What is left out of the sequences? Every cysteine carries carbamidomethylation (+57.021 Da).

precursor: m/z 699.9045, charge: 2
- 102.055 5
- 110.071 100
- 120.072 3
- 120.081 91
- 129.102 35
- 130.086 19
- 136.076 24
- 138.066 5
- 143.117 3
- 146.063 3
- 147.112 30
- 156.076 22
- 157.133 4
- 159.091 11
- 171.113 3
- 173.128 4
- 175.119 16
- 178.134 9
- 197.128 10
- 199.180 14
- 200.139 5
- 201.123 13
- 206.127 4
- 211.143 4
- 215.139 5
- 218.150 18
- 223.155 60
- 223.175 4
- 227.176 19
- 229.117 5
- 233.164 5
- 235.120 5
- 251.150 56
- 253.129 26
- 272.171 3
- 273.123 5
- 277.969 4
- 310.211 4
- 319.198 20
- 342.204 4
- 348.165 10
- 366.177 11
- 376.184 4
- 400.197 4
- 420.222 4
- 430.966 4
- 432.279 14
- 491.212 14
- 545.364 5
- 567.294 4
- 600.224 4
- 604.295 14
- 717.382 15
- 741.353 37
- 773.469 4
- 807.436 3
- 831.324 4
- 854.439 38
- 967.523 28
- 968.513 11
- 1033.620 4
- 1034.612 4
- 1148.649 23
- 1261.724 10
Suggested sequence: HLDFLDILITAK
How sure: likely, 70%
Close rivals: HLDFLDILLTAK, long shot, 25%
These differ only by I and L, which have the same mass.
Observed mass: 1397.794 Da
Annotation (top candidate):
147.112	y1
218.150	y2
319.198	y3
432.279	y4
545.364	y5
773.469	y7
1033.620	y9
1148.649	y10
1261.724	y11
251.150	b2
366.177	b3
741.353	b6
854.439	b7
967.523	b8
129.102	y1-18
130.086	y1-17
200.139	y2-18
201.123	y2-17
348.165	b3-18
223.155	a2
197.128	internal IT-18
199.180	internal IL-28
215.139	internal IT
227.176	internal IL
229.117	internal LD
342.204	internal LDI
376.184	internal LDF
491.212	internal DFLD
110.071	imm(H)
120.081	imm(F)

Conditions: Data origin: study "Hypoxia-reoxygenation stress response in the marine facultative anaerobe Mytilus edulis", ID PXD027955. Material from Mytilus edulis was analysed. Digestive gland mitochondria; Pro-Q Diamond phosphoprotein enrichment; short SDS-PAGE, in-gel reduction, alkylation, trypsin digestion, StageTip cleanup; nano-LC reversed phase ESI-MS/MS on Q Exactive Plus, label-free. Sample details: material: digestive gland mitochondria; extract: phosphoprotein enrichment; treatment: normoxic control. The protease used was trypsin.